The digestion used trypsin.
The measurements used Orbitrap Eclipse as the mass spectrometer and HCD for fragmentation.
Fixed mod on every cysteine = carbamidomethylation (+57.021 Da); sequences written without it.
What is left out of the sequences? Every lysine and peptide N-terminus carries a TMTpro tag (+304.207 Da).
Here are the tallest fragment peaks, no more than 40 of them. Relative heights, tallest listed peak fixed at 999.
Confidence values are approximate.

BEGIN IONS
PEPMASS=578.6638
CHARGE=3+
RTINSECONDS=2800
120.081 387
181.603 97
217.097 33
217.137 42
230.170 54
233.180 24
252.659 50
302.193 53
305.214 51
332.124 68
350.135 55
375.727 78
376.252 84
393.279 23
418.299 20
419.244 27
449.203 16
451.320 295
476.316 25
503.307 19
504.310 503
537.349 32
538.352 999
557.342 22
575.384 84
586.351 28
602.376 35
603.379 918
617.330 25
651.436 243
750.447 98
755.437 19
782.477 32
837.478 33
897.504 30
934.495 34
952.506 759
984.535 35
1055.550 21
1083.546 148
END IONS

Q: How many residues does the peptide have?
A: It contains 10 residues.

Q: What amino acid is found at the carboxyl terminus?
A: The residue is lysine (K).

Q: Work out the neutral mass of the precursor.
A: The neutral mass is 1732.970 Da, from (m/z − 1.00728) × 3.

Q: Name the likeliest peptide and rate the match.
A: AQVFSDMISK [high, 99%]

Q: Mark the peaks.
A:
120.081 → immonium F
305.214 → intact tag
332.124 → internal-FSD-H2O
350.135 → internal-FSD
376.252 → b1
449.203 → internal-VFSD
451.320 → y1
476.316 → a2
504.310 → b2
538.352 → y2
575.384 → a3
586.351 → b3-NH3
603.379 → b3
651.436 → y3
750.447 → b4
782.477 → y4
837.478 → b5
897.504 → y5
934.495 → b6-H2O
952.506 → b6
984.535 → y6
1055.550 → a7
1083.546 → b7

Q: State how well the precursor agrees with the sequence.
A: +1.0 ppm, based on a calculated m/z of 578.6632.

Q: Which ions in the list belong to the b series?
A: b1, b2, b3, b4, b5, b6 and b7.

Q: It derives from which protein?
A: Transferrin receptor protein 1 (Tfrc, Q62351), residues 433 to 442.

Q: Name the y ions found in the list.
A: y1, y2, y3, y4, y5 and y6.